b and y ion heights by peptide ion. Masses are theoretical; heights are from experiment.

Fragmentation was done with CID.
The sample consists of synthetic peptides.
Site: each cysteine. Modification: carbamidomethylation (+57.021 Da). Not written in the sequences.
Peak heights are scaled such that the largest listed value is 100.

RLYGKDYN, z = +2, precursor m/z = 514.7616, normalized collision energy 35
270.192 : 10 b2,
296.124 : 16 y2,
367.203 : 14 b6++,
411.151 : 2 y3,
433.256 : 20 b3,
436.711 : 2 y7++,
448.735 : 100 b7++,
490.277 : 8 b4,
596.267 : 2 y5,
618.372 : 34 b5,
733.399 : 42 b6,
759.331 : 4 y6,
872.415 : 2 y7,
896.462 : 10 b7

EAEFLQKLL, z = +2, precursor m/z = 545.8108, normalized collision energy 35
201.087 : 3 b2,
245.186 : 17 y2,
330.130 : 4 b3,
373.281 : 38 y3,
381.250 : 2 y6++,
423.721 : 20 b7++,
445.771 : 8 y7++,
477.198 : 3 b4,
480.263 : 100 b8++,
481.289 : 19 y8++,
501.340 : 31 y4,
590.282 : 8 b5,
614.424 : 16 y5,
718.341 : 12 b6,
761.492 : 16 y6,
846.436 : 18 b7,
890.535 : 4 y7,
959.520 : 14 b8,
961.572 : 4 y8

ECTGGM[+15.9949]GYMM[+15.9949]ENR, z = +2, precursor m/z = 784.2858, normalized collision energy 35
289.162 : 23 y2,
290.081 : 9 b2,
391.128 : 5 b3,
418.204 : 36 y3,
430.175 : 11 y6++,
458.686 : 7 y7++,
505.171 : 2 b5,
532.204 : 11 y8++,
560.715 : 16 y9++,
565.240 : 84 y4,
589.225 : 39 y10++,
652.207 : 7 b6,
696.280 : 82 y5,
709.228 : 5 b7,
719.765 : 18 y12++,
859.344 : 23 y6,
872.291 : 7 b8,
916.365 : 100 y7,
1003.332 : 11 b9,
1063.401 : 43 y8,
1120.422 : 45 y9,
1150.367 : 7 b10,
1177.443 : 48 y10,
1278.491 : 41 y11,
1279.410 : 23 b11,
1393.453 : 7 b12

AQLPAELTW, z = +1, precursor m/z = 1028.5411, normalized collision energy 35
481.277 : 2 b5,
548.271 : 1 y4,
610.320 : 24 b6,
716.361 : 100 y6,
723.404 : 71 b7,
824.451 : 93 b8,
829.445 : 42 y7,
957.504 : 1 y8

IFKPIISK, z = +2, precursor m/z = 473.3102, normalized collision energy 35
147.113 : 7 y1,
230.660 : 2 y4++,
234.145 : 14 y2,
243.657 : 2 b4++,
261.160 : 20 b2,
343.234 : 24 y6++,
347.229 : 4 y3,
389.255 : 4 b3,
400.257 : 2 b7++,
416.768 : 58 y7++,
460.313 : 2 y4,
557.366 : 100 y5,
599.392 : 3 b5,
685.461 : 95 y6,
712.476 : 11 b6,
799.508 : 8 b7,
832.529 : 17 y7

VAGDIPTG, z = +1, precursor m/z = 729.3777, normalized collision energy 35
274.140 : 44 y3,
343.161 : 11 b4,
387.224 : 5 y4,
456.245 : 100 b5,
553.298 : 5 b6,
559.272 : 3 y6,
630.309 : 2 y7,
654.346 : 6 b7

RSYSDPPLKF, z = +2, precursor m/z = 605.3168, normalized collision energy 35
294.181 : 33 y2,
353.661 : 8 b6++,
402.219 : 8 y7++,
407.265 : 21 y3,
458.730 : 12 b8++,
494.236 : 46 b4,
504.318 : 71 y4,
522.777 : 25 b9++,
601.371 : 21 y5,
609.263 : 50 b5,
706.315 : 17 b6,
916.452 : 100 b8,
1044.547 : 8 b9

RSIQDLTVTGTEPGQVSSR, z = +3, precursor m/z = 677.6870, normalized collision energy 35
262.151 : 2 y2,
349.183 : 8 y3,
357.224 : 2 b3,
365.696 : 21 y7++,
407.725 : 3 b7++,
430.217 : 2 y8++,
448.251 : 23 y4,
457.259 : 3 b8++,
480.741 : 2 y9++,
485.283 : 5 b4,
507.783 : 17 b9++,
509.252 : 5 y10++,
536.293 : 3 b10++,
559.775 : 5 y11++,
576.310 : 3 y5,
586.817 : 11 b11++,
600.310 : 6 b5,
609.310 : 2 y12++,
633.331 : 14 y6,
651.338 : 51 b12++,
659.833 : 21 y13++,
699.865 : 1 b13++,
713.394 : 6 b6,
728.376 : 1 b14++,
730.384 : 100 y7,
773.889 : 1 y15++,
792.405 : 5 b15++,
814.442 : 6 b7,
841.939 : 11 b16++,
859.427 : 7 y8,
885.455 : 10 b17++,
894.460 : 2 y17++,
913.510 : 17 b8,
928.971 : 1 b18++,
960.474 : 4 y9,
1014.558 : 10 b9,
1017.496 : 5 y10,
1071.579 : 2 b10,
1118.544 : 4 y11,
1301.670 : 8 b12

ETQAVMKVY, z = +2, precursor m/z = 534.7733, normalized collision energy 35
182.081 : 70 y1,
231.098 : 3 b2,
281.150 : 26 y2,
320.180 : 1 y5++,
359.156 : 23 b3,
394.702 : 9 b7++,
409.245 : 62 y3,
419.728 : 17 y7++,
430.193 : 38 b4,
444.236 : 41 b8++,
470.252 : 3 y8++,
529.262 : 2 b5,
540.285 : 32 y4,
639.353 : 35 y5,
660.302 : 19 b6,
710.391 : 30 y6,
788.397 : 24 b7,
838.449 : 10 y7,
887.466 : 100 b8

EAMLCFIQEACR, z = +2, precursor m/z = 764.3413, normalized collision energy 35
332.127 : 14 b3,
335.150 : 42 y2,
388.690 : 2 y6++,
406.187 : 38 y3,
445.212 : 8 b4,
462.224 : 1 y7++,
535.229 : 71 y4,
542.239 : 8 y8++,
598.781 : 12 y9++,
605.242 : 15 b5,
663.288 : 100 y5,
664.301 : 41 y10++,
699.820 : 5 y11++,
752.311 : 18 b6,
776.372 : 49 y6,
865.395 : 45 b7,
923.440 : 73 y7,
993.453 : 28 b8,
1083.471 : 97 y8,
1122.496 : 26 b9,
1193.533 : 36 b10,
1196.555 : 25 y9,
1327.596 : 3 y10,
1353.564 : 11 b11

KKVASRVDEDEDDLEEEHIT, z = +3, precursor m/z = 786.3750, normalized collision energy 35
370.208 : 5 y3,
442.769 : 15 b8++,
499.251 : 5 y4,
507.291 : 5 b9++,
564.804 : 25 b10++,
628.294 : 12 y5,
629.325 : 12 b11++,
686.839 : 33 b12++,
737.297 : 70 y12++,
744.352 : 78 b13++,
757.336 : 12 y6,
769.504 : 5 b7,
800.894 : 23 b14++,
865.416 : 35 b15++,
870.420 : 15 y7,
922.395 : 5 y15++,
929.937 : 47 b16++,
965.911 : 5 y16++,
985.447 : 35 y8,
994.458 : 60 b17++,
1001.430 : 30 y17++,
1050.964 : 95 y18++,
1062.988 : 60 b18++,
1100.474 : 5 y9,
1115.011 : 100 y19++,
1229.517 : 10 y10,
1344.544 : 3 y11,
1473.586 : 8 y12

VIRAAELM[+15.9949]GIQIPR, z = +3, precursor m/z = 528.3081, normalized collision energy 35
175.119 : 1 y1,
185.134 : 2 b3++,
213.160 : 2 b2,
257.161 : 4 y4++,
272.172 : 27 y2,
313.703 : 4 y5++,
342.214 : 7 y6++,
369.261 : 7 b3,
377.235 : 7 b7++,
385.256 : 25 y3,
415.731 : 32 y7++,
440.298 : 3 b4,
450.752 : 46 b8++,
472.273 : 27 y8++,
479.263 : 38 b9++,
511.335 : 17 b5,
513.314 : 100 y4,
535.805 : 19 b10++,
536.795 : 8 y9++,
599.834 : 22 b11++,
607.832 : 4 y11++,
626.398 : 8 y5,
640.378 : 17 b6,
656.376 : 42 b12++,
683.420 : 60 y6,
685.882 : 12 y12++,
704.903 : 1 b13++,
742.424 : 2 y13++,
753.462 : 19 b7,
830.455 : 8 y7,
900.497 : 9 b8,
957.519 : 16 b9,
1070.603 : 3 b10

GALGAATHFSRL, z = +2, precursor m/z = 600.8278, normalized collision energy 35
242.150 : 5 b3,
288.203 : 10 y2,
299.171 : 15 b4,
340.180 : 10 b8++,
370.208 : 20 b5,
375.235 : 78 y3,
380.709 : 5 y6++,
413.714 : 49 b9++,
416.227 : 17 y7++,
441.246 : 29 b6,
451.746 : 24 y8++,
480.257 : 71 y9++,
522.303 : 61 y4,
535.281 : 100 b11++,
536.799 : 90 y10++,
542.293 : 59 b7,
572.317 : 12 y11++,
659.362 : 68 y5,
679.352 : 27 b8,
760.410 : 88 y6,
826.421 : 27 b9,
831.447 : 83 y7,
902.484 : 27 y8,
913.453 : 10 b10,
959.506 : 44 y9,
1072.590 : 2 y10

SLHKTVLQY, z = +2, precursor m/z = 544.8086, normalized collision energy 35
182.081 : 3 y1,
201.123 : 2 b2,
310.140 : 6 y2,
338.182 : 7 b3,
390.242 : 2 b7++,
423.224 : 10 y3,
444.751 : 100 y7++,
454.272 : 53 b8++,
466.277 : 3 b4,
501.293 : 3 y8++,
522.292 : 4 y4,
567.325 : 2 b5,
623.340 : 2 y5,
666.393 : 8 b6,
751.435 : 17 y6,
779.477 : 18 b7,
888.494 : 10 y7,
907.536 : 6 b8